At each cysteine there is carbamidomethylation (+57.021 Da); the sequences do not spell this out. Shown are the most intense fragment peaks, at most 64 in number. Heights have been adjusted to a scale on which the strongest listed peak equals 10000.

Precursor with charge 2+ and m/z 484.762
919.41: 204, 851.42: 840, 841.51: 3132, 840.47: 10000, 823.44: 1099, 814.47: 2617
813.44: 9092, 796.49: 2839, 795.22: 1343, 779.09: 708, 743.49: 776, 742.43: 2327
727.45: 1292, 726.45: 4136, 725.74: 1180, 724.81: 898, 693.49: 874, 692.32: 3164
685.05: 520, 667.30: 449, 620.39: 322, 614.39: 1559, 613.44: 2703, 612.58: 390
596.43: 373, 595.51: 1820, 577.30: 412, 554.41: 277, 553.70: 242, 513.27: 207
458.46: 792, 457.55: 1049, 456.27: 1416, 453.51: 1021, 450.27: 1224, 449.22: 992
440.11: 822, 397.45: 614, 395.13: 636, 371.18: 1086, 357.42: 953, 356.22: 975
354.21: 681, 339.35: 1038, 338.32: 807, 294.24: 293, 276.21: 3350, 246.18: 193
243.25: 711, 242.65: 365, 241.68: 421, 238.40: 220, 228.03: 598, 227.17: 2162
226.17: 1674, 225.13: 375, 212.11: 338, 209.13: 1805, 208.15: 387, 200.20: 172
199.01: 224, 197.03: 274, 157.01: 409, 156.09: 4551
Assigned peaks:
| m/z | ion |
|---|---|
| 156.09 | y1 |
| 209.13 | y2-18 |
| 225.13 | b2-18 |
| 226.17 | b2-17 |
| 227.17 | y2 |
| 338.32 | b3-18 |
| 339.35 | b3-17 |
| 356.22 | b3 |
| 554.41 | b5-18 |
| 613.44 | y6 |
| 726.45 | y7 |
| 727.45 | y7+i |
| 742.43 | b7 |
| 743.49 | b7+i |
| 796.49 | b8-17 |
| 813.44 | b8 |
| 814.47 | b8+i |
| 823.44 | y8-17 |
| 840.47 | y8 |
| 841.51 | y8+i |
Plausible peptides: {"KNIESGIAH": 0.99}
PTMs: none
Formula: C41H69N13O14
Calculated mass: 967.5087 Da
Bond coverage: 5 of 8
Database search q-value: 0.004
Source protein: Small ribosomal subunit protein uS11 (rpsK, P04969)
Residues: 16-24
Species: Bacillus subtilis
Residues the ladder does not order: E4-I7

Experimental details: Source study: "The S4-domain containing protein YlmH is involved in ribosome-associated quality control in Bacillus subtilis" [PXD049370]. The sample was prepared from Bacillus subtilis subsp. subtilis str. 168. FLAG-tagged protein pulled down with anti-FLAG M2 beads from LB-grown cells, SDS-PAGE, in-gel trypsin digestion, C18 cleanup; Easy-nLC 1200, 50 cm C18 column, 60 min gradient, Q Exactive Plus, HCD, label-free. Recorded for this sample: strain: 168; material: cells; medium: LB; extract: anti-FLAG affinity pull-down, in-gel tryptic digest. Digest: trypsin. Instrument of acquisition: Q Exactive Plus. The fragment scans are low resolution (about ±0.5 m/z).